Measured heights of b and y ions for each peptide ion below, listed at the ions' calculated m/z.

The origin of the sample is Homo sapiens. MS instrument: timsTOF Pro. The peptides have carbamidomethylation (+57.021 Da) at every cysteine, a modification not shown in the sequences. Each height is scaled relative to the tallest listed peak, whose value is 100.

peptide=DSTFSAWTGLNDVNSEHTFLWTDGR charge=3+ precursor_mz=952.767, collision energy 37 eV
451.182	15	b4
538.214	51	b5
609.251	100	b6
631.302	63	y10++
781.373	58	y13++
896.378	38	b8
931.403	41	b17++
952.450	55	y16++
953.400	69	b9
980.961	67	y17++
1031.485	42	y18++
1124.525	57	y19++
1160.043	29	y20++
1203.559	62	y21++

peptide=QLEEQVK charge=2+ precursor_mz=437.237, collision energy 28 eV
246.181	91	y2
371.193	92	b3
374.240	41	y3
503.282	86	y4
628.294	92	b5
632.325	93	y5
745.409	100	y6

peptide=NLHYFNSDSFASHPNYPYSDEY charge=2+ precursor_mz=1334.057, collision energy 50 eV
528.257	7	b4
876.400	30	b7
1078.459	57	b9
1147.458	50	y9
1284.517	100	y10
1296.564	30	b11
1371.549	52	y11

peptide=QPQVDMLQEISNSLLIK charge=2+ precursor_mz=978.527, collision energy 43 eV
373.281	45	y3
453.246	57	b4
486.365	74	y4
568.273	45	b5
573.397	45	y5
687.440	57	y6
774.472	46	y7
812.397	42	b7
887.556	85	y8
940.456	62	b8
1016.599	65	y9
1144.657	100	y10
1257.741	79	y11
1503.809	53	y13

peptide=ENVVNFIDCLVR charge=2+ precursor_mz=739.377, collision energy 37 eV
244.093	44	b2
274.187	52	y2
343.161	42	b3
387.271	40	y3
442.230	62	b4
547.302	47	y4
556.273	27	b5
662.329	98	y5
703.341	34	b6
775.413	100	y6
816.425	28	b7
922.482	62	y7
931.452	22	b8
1036.524	58	y8
1091.483	10	b9
1135.593	79	y9
1234.661	25	y10

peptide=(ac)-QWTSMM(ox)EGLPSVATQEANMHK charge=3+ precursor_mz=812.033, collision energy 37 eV
458.203	14	b3
515.243	97	y9++
564.777	81	y10++
729.335	60	y6
806.393	100	y15++
857.393	88	y7
1029.478	43	y9
1128.547	50	y10
1306.544	27	b11

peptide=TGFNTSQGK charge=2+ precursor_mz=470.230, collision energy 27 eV
332.193	100	y3
419.225	97	y4
420.188	86	b4
520.273	93	y5
634.315	85	y6
781.384	48	y7
838.405	65	y8

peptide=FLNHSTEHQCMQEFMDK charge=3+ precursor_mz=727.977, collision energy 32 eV
375.203	88	b3
393.180	7	y3
483.725	86	b8++
512.262	43	b4
540.249	37	y4
547.754	80	b9++
627.770	52	b10++
669.291	57	y5
693.290	20	b11++
757.319	61	b12++
797.350	55	y6
821.840	96	b13++
829.384	35	b7
835.834	91	y13++
895.375	61	b14++
904.363	57	y14++
928.390	53	y7
960.895	55	b15++
961.385	76	y15++
966.443	36	b8
1017.927	100	y16++
1018.408	92	b16++
1088.421	25	y8
1216.479	71	y9
1353.538	7	y10

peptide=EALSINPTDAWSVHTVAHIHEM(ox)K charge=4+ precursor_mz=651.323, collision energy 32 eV
314.171	71	b3
401.203	100	b4
441.219	80	y7++
541.277	19	y9++
560.250	50	y4
609.806	62	y10++
628.330	47	b6
702.856	90	y12++
725.383	17	b7
810.393	95	y6
861.428	46	b16++
881.430	37	y7
888.928	68	y15++
939.452	43	y16++
980.498	37	y8
987.978	53	y17++
1012.495	53	b10
1081.546	16	y9
1218.605	28	y10
1228.587	29	b22++

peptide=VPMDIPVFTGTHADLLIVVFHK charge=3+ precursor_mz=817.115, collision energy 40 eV
431.240	36	y3
443.196	62	b4
530.309	61	y4
556.280	66	b5
629.377	74	y5
646.380	64	y11++
653.333	50	b6
683.845	64	b13++
696.904	54	y12++
725.414	15	y13++
742.461	31	y6
775.938	45	y14++
797.900	71	b15++
849.472	100	y15++
854.442	96	b16++
855.545	71	y7
899.007	55	y16++
910.984	37	b17++
947.533	81	y17++
968.629	67	y8
1057.539	43	b10
1061.588	45	y19++
1127.109	99	y20++
1158.586	43	b11
1175.635	52	y21++
1295.645	22	b12

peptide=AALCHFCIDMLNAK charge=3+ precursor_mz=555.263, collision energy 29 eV
445.277	75	y4
487.223	49	b8++
576.317	38	y5
691.344	60	y6
700.324	14	b6
704.812	100	y11++
796.873	60	y13++
804.428	48	y7
860.354	58	b7
964.459	18	y8
1248.586	35	y10

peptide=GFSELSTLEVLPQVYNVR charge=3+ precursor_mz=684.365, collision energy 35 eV
388.230	47	y3
421.172	91	b4
438.240	100	y7++
650.362	41	y5
778.421	46	y6
835.420	6	b8
875.473	41	y7
880.483	46	y15++
988.557	41	y8
1176.615	34	b11

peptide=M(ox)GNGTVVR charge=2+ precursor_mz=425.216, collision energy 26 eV
274.187	56	y2
373.256	27	y3
474.303	41	y4
531.325	49	y5
645.368	68	y6
702.389	100	y7

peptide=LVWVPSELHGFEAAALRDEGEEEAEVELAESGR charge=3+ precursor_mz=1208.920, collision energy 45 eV
399.239	49	b3
498.307	88	b4
519.252	100	y5
860.447	67	y8
1044.988	44	y19++
1060.527	71	y10
1061.578	8	b9
1564.226	82	y29++